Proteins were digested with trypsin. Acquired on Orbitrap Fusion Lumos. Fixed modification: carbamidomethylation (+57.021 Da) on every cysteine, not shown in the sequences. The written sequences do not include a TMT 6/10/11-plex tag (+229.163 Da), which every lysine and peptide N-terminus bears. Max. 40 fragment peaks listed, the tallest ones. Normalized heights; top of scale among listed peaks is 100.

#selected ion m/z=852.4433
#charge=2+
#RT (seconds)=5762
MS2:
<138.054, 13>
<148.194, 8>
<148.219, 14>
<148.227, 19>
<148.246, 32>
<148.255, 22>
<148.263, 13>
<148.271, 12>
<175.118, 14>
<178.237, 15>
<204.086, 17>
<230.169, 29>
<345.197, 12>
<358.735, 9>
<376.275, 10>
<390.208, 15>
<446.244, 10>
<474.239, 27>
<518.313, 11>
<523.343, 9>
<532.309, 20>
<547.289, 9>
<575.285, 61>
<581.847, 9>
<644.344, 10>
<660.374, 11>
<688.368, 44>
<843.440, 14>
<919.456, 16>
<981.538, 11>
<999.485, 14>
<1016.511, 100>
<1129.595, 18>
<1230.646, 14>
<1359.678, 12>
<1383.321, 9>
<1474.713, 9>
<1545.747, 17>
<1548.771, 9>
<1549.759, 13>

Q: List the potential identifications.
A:
1) DETLPPVGFEQSR, probability 0.99

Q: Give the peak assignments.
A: y1 = 175.118 | intact tag = 230.169 | b1 = 345.197 | y3 = 390.208 | a2 = 446.244 | b2 = 474.239 | a3 = 547.289 | b3 = 575.285 | a4 = 660.374 | b4 = 688.368 | precursor-H2O²⁺ = 843.440 | y8 = 919.456 | b7 = 981.538 | y9-NH3 = 999.485 | y9 = 1016.511 | y10 = 1129.595 | y11 = 1230.646 | y12 = 1359.678

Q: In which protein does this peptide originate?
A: Acyl-CoA thioesterase 2 (LOC101092274, A0ABI8A1C5), residues 307 to 319.